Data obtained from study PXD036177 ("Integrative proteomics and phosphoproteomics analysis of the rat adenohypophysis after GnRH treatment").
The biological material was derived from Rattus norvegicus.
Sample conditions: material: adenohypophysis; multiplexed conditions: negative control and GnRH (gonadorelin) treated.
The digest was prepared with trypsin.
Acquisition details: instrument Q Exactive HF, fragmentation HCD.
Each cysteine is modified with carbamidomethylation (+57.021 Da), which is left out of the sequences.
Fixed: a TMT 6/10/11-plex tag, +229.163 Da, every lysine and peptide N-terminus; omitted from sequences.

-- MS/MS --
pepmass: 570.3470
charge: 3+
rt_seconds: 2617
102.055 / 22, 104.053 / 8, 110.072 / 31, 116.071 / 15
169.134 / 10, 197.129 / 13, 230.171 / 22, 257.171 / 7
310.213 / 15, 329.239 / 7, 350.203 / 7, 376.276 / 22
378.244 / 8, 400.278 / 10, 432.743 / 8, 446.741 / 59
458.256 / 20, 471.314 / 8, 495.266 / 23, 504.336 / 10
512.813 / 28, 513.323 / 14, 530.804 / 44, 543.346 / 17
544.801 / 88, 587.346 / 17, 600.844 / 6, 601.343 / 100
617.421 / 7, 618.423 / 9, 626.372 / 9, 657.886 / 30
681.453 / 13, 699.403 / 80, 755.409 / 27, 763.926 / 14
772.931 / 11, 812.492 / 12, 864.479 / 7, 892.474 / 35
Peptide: QLPLMVVGEHK (prob. 99%)
PTMs: only the fixed ones | Precursor mass error: +4.7 ppm | Cleavages seen: 6 of 10 | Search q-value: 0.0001 | Protein: WD repeat domain 47 (Wdr47, G3V9M3) | Position in protein: 887-897 | Residues the ladder does not order: Q1-L2, P3-L4, G8-E9
Ion assignments:
ion	m/z
y_4	699.403
H immonium	110.072
E immonium	102.055
intact tag	230.171
y_1	376.276
b_4	681.453
b_5	812.492
b_2	471.314
M immonium	104.053
y_2^2	257.171
y_4^2	350.203